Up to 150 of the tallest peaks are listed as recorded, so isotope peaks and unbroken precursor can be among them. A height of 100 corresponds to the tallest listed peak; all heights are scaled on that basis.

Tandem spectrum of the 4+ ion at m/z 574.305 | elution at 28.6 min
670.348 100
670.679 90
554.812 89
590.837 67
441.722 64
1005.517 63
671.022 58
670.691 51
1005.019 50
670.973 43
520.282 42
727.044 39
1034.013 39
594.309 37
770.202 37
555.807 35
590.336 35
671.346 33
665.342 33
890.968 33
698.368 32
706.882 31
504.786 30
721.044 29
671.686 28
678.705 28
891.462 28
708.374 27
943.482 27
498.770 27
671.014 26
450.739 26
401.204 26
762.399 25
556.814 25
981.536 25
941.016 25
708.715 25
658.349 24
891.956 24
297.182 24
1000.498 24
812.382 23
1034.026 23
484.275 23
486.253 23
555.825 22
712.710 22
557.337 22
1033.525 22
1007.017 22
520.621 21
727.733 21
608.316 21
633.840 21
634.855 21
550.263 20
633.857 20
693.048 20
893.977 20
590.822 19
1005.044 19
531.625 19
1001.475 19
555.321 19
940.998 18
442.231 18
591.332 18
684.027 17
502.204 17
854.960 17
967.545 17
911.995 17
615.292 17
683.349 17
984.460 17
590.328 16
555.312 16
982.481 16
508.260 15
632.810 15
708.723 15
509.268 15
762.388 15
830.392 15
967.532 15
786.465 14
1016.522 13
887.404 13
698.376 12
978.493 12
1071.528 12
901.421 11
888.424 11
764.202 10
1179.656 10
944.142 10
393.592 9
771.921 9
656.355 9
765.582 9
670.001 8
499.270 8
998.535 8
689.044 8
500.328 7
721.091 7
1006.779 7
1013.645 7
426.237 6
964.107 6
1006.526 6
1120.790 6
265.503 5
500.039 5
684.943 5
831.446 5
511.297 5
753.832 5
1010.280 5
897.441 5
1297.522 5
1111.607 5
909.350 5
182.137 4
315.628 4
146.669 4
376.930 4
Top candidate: KPREDGAQLLASQEKELDLGP 0.99
Modifications: none
Chemical formula: C98H164N28O35
Theoretical neutral mass: 2293.1914 Da
Share of listed intensity explained: 34%
Bond coverage: 12 of 20
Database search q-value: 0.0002
Protein's organism: Mus musculus
Precursor neutral mass: 2293.191 Da
Residues the ladder does not order: K1-E4, D5-G6, A7-Q8, K15-E16, L19-G20
Peak identities: 401.204 y4, 441.722 b8²⁺, 442.231 y8-NH3²⁺, 450.739 y8²⁺, 486.253 internal-KELD, 511.297 b4, 554.812 b10²⁺, 555.312 b10²⁺ iso1, 590.328 b11²⁺, 594.309 b16³⁺, 608.316 b5-H2O, 633.840 b12²⁺, 665.342 b6-H2O, 670.348 b18³⁺, 670.679 b18³⁺ iso1, 671.014 b18³⁺ iso2, 671.346 b18³⁺ iso3, 683.349 b6, 698.376 y13-NH3²⁺, 706.882 y13²⁺, 727.044 b20³⁺, 762.399 b14²⁺, 890.968 b16²⁺, 978.493 b9-NH3, 1005.019 b18²⁺, 1005.517 b18²⁺ iso1, 1179.656 b11

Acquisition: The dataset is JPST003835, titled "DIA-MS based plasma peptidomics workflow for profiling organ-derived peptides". Organism: Mus musculus. Sample details: material: liver; extract: endogenous peptide extract. Data were acquired on peptides that had not been treated with a protease. What were the spectra measured on? timsTOF HT.